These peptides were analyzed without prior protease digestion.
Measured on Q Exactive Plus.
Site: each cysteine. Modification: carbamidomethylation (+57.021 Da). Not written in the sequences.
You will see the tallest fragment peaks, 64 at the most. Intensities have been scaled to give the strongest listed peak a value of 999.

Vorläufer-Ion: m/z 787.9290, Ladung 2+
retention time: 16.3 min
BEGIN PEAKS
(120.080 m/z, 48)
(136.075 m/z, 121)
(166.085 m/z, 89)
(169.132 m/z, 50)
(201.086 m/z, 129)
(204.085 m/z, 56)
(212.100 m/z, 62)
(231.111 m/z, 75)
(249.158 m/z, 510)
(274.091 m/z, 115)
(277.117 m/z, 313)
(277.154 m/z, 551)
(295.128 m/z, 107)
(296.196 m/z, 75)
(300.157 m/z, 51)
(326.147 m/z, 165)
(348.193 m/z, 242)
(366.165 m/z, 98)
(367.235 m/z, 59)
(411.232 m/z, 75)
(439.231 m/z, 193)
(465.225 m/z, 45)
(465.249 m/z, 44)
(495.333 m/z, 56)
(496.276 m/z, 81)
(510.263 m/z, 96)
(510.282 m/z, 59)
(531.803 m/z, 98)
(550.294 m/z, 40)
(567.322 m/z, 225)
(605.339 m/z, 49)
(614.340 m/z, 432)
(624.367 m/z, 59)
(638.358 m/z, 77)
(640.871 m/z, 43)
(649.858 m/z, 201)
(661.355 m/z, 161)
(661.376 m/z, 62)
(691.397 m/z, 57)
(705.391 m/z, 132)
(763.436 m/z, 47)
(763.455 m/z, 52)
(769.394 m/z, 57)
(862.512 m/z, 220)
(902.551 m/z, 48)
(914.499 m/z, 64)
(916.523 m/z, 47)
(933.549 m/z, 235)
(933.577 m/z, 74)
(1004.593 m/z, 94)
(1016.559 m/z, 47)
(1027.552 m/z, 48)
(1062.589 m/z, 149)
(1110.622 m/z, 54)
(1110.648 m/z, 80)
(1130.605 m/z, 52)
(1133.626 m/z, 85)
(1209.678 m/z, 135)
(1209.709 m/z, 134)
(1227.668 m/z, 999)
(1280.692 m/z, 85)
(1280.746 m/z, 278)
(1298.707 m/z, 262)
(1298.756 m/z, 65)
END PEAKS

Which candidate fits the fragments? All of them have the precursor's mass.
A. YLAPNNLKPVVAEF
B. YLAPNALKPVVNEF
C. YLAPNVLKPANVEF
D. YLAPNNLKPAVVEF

A, that is, YLAPNNLKPVVAEF. b and y ions matched to peaks: 19 for A, 13 for B, 13 for C and 16 for D.

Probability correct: 99%
Peak identities:
  120.08 F immonium
  136.08 Y immonium
  166.09 y1
  201.09 internal-AE
  212.10 internal-PN
  249.16 a2
  277.12 y2-H2O
  277.15 b2
  295.13 y2
  296.20 internal-PVV
  300.16 internal-VAE
  326.15 internal-PNN
  348.19 b3
  366.17 y3
  367.24 internal-PVVA
  439.23 internal-PNNL
  465.23 y4
  496.28 internal-PVVAE
  567.32 internal-PNNLK
  605.34 y11-H2O²⁺
  614.34 y11²⁺
  640.87 b12²⁺
  649.86 y12²⁺
  661.36 y6
  705.39 b13²⁺
  769.39 b7-NH3
  914.50 b8
  1016.56 y9
  1110.62 b10
  1130.61 y10
  1209.68 y11-H2O
  1209.71 b11
  1227.67 y11
  1280.69 y12-H2O
  1280.75 b12
  1298.71 y12